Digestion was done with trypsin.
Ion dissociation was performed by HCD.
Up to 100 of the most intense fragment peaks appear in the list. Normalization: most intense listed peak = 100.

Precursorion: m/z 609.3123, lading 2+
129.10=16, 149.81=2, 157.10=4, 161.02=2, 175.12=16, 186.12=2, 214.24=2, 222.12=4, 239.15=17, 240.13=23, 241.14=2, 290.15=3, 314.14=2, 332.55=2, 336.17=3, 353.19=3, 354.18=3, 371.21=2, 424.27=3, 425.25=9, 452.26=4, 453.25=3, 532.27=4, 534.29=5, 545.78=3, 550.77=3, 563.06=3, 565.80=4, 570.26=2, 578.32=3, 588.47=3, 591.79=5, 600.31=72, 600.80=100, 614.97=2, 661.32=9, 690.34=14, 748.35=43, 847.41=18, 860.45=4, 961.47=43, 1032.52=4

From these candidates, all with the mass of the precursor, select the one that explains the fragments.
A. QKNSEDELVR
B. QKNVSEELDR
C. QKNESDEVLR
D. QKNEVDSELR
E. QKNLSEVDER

Which one? B, QKNVSEELDR. Matched b and y ions: 4 for A, 8 for B, 4 for C, 4 for D and 4 for E.

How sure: almost certain
Annotation:
parent-NH3 2+	600.80
parent-H2O 2+	600.31
y6	748.35
y8	961.47
b2-NH3	240.13
y7	847.41
b2-H2O	239.15
y1	175.12
y5	661.32
y4	532.27
b4-H2O	452.26
b3-NH3	354.18
b4-NH3	453.25
b3-H2O	353.19
y2	290.15
b3	371.21